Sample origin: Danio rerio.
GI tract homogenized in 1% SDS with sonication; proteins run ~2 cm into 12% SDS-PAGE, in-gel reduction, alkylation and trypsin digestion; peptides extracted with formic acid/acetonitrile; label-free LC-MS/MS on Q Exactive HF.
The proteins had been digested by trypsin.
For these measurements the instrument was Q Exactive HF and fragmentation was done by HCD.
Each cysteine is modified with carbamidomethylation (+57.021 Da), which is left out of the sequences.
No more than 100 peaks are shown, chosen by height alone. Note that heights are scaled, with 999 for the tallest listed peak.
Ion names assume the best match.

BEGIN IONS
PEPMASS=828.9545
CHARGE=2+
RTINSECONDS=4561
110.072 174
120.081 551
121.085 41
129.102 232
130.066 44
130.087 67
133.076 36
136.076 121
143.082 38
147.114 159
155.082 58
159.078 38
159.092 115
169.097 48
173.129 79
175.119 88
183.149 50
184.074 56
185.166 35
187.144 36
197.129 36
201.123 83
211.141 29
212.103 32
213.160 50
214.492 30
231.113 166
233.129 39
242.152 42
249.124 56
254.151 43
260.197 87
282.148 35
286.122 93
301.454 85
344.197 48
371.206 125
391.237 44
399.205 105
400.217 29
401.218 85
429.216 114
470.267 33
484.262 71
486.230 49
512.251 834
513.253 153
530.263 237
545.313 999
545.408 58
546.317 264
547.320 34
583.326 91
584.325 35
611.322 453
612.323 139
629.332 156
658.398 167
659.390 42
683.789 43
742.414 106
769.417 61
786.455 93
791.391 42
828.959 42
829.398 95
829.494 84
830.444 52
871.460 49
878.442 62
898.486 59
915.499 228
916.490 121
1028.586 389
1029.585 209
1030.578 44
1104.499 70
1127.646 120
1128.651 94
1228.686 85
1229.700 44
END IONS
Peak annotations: 147.114 [y1], 260.197 [y2], 391.237 [y3], 545.313 [y5], 658.398 [y6], 786.455 [y7], 915.499 [y8], 1028.586 [y9], 1127.646 [y10], 1228.686 [y11], 282.148 [b3], 429.216 [b4], 530.263 [b5], 629.332 [b6], 742.414 [b7], 871.460 [b8], 129.102 [y1-H2O], 130.087 [y1-NH3], 898.486 [y8-NH3], 512.251 [b5-H2O], 611.322 [b6-H2O], 254.151 [a3], 401.218 [a4], 828.959 [precursor^2], 155.082 [internal-PG], 173.129 [internal-TV-CO], 185.166 [internal-VL-CO], 201.123 [internal-TV], 213.160 [internal-VL], 231.113 [internal-FT-H2O], 242.152 [internal-QI], 249.124 [internal-FT], 286.122 [internal-PGM], 399.205 [internal-IPGM], 120.081 [immonium F], 121.085 [immonium F+i], 513.253 [b5-H2O+i], 546.317 [y5+i], 547.320 [y5+2i], 612.323 [b6-H2O+i], 1029.585 [y9+i], 1128.651 [y10+i]
Candidate sequences:
- (pyro)-QGLFTVLEQIPGMIK (0.99)
Modified residues: cyclisation to pyroglutamate on the N-terminus
Elemental formula: C77H125N17O21S
Error: -0.7 ppm
Bond coverage: 11 of 14
From protein: Phospholipase B-like (plbd2, A2RV19)
Location: 355-369
Protein's organism: Danio rerio
Residues whose order the peaks leave open: Q1-L3, P11-G12